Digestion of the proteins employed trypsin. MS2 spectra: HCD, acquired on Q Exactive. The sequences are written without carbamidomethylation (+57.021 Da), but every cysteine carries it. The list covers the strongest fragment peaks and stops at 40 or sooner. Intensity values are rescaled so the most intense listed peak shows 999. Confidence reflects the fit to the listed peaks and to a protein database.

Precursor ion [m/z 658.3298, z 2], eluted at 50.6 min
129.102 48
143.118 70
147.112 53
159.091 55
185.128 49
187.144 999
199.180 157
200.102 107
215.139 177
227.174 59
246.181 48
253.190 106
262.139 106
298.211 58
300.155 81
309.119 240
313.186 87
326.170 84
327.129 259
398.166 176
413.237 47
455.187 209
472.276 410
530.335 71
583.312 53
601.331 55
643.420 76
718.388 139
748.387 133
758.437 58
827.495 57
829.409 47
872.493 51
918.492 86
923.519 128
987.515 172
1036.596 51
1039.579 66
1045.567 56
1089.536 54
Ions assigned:
mz,ion
147.112,y1
262.139,y2
472.276,y4
748.387,y6
918.492,y8
327.129,b3
398.166,b4
455.187,b5
129.102,y1-H2O
583.312,y5-H2O
309.119,b3-H2O
326.170,int(PLD)
Assignment: [Gln->pyro-Glu]-QSQAGIFEPLDK - 0.99
Modified residues: cyclisation to pyroglutamate on the N-terminus
Monoisotopic mass: 1314.6456 Da
Cleavages seen: 7 of 11
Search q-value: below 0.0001
Measured neutral mass: 1314.645 Da
Residues whose order the peaks leave open: Q1-Q3, F7-E8, P9-L10